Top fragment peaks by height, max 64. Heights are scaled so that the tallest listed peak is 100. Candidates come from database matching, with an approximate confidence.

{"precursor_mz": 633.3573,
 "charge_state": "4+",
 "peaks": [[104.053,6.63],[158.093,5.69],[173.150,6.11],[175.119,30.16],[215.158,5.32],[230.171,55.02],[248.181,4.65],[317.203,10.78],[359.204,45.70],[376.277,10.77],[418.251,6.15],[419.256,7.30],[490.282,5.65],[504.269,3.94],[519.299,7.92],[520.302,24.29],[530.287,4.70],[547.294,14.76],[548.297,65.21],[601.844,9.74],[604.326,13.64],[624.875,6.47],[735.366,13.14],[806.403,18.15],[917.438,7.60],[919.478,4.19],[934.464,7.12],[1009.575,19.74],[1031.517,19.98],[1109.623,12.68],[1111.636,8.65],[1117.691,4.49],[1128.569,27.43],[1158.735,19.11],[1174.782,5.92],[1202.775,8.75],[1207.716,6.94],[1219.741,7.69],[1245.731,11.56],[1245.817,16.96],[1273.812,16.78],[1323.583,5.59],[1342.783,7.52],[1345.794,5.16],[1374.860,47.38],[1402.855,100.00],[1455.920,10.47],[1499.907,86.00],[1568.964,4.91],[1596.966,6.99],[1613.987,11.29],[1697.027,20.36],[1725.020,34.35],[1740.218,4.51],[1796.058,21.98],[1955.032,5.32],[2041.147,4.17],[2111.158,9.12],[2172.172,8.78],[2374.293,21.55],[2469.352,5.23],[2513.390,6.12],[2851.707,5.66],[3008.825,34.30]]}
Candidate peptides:
* (+229.16)-K(+229.16)EEK(+229.16)AEPPQAMNALMR | 99%
PTMs: a TMT 6/10/11-plex tag on the N-terminus, a TMT 6/10/11-plex tag on K1 and a TMT 6/10/11-plex tag on K4 | Elemental formula: C101[13C]12H191N26[15N]3O31S2 | Calculated mass: 2529.4016 Da | Matched intensity: 55% | Protein: Interleukin enhancer-binding factor 3 (ILF3, Q12906) | Taxon: Homo sapiens | Neutral mass: 2529.400 Da
Annotation: 104.053 Imm-M | 158.093 y1-NH3 | 175.119 y1 | 230.171 cleaved tag | 490.282 y4 | 604.326 y5 | 735.366 y6 | 806.403 y7 | 917.438 y8-NH3 | 934.464 y8 | 1031.517 y9 | 1128.569 y10 | 1174.782 a4 | 1202.775 b4 | 1245.817 a5 | 1273.812 b5 | 1374.860 a6 | 1402.855 b6 | 1499.907 b7 | 1568.964 a8 | 1596.966 b8 | 1697.027 a9 | 1725.020 b9 | 1796.058 b10 | 2041.147 b12

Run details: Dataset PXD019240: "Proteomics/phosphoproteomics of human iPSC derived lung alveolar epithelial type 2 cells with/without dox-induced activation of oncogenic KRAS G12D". Sample source (organism): Homo sapiens. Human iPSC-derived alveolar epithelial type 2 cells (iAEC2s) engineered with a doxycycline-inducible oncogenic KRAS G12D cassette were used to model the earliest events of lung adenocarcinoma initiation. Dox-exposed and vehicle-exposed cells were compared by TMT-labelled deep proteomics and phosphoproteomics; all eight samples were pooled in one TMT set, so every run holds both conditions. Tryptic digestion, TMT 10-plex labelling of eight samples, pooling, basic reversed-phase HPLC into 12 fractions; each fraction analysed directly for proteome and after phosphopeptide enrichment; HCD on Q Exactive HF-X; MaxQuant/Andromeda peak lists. Conditions of this sample: strain: iPSC line with NKX2-1 GFP and SFTPC tdTomato reporters; material: iPSC-derived alveolar epithelial type 2 cells; genotype: doxycycline-inducible KRAS G12D in AAVS1; extract: whole proteome; tmt mix: doxycycline vs vehicle. The enzyme used for digestion was trypsin. The spectra were recorded on Q Exactive HF-X. Processing: isotope clusters collapsed and converted to charge 1; other peaks left as measured.